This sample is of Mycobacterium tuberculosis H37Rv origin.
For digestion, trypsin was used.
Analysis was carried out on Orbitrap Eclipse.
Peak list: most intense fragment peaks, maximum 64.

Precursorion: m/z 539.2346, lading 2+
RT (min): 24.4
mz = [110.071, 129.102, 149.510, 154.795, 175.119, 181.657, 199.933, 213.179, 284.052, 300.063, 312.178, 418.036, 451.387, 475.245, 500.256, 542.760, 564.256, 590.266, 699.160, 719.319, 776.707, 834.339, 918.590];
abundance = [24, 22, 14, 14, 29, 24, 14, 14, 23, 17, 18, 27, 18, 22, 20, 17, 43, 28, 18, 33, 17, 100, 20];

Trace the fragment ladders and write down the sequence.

Precursor m/z 539.2346 at 2+ works out to 1076.455 Da neutral mass.

From a start of water plus a proton (19.018), the y ions read from the C-terminal end:
y1 175.119: +156.101 = R
y2 312.178: +137.059 = H
y3 475.245: +163.067 = Y
y4 590.266: +115.021 = D
y5 719.319: +129.053 = E
y6 834.339: +115.020 = D
Mass difference, last y ion to MH+: 243.12 = tentatively D + K, or R + S, order unknown

These singly charged ions give only part of the sequence: [243.12 Da]DEDYHR.

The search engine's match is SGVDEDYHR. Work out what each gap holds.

243.12: SGV, 243.122 by calculation
Calculated mass 1076.452 Da; observed 1076.455 Da.

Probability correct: 0.99
Matched peaks: 834.339: y6, 719.319: y5, 175.119: y1, 590.266: y4, 110.071: imm. H, 475.245: y3, 312.178: y2